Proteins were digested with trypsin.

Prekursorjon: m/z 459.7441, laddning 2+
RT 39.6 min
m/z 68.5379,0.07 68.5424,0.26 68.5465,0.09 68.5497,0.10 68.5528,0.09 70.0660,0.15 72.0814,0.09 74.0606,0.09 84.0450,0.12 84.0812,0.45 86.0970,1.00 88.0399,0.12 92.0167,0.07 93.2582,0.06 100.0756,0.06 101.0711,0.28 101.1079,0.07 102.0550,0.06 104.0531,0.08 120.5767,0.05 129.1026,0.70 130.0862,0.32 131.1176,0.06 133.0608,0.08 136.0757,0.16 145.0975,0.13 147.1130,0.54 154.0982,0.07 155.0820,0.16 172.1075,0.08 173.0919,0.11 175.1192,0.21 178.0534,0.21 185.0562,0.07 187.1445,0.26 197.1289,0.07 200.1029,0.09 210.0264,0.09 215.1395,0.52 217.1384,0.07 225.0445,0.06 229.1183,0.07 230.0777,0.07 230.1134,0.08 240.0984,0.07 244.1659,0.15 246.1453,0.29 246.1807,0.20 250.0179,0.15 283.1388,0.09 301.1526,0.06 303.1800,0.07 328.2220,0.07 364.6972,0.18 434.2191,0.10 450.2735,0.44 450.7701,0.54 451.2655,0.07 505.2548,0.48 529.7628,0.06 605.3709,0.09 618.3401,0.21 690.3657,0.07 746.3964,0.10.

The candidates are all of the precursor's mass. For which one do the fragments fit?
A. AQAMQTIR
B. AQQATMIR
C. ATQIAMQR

C; ATQIAMQR. Count of matched b and y ions: 2 for A, 2 for B and 8 for C.

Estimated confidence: 99%
Peak annotations: 74.0606 -> immonium T; 84.0450 -> immonium Q-NH3; 86.0970 -> immonium L/I; 101.0711 -> immonium Q; 104.0531 -> immonium M; 145.0975 -> a2; 155.0820 -> b2-H2O; 173.0919 -> b2; 175.1192 -> y1; 283.1388 -> b3-H2O; 301.1526 -> b3; 303.1800 -> y2; 434.2191 -> y3; 505.2548 -> y4; 618.3401 -> y5; 746.3964 -> y6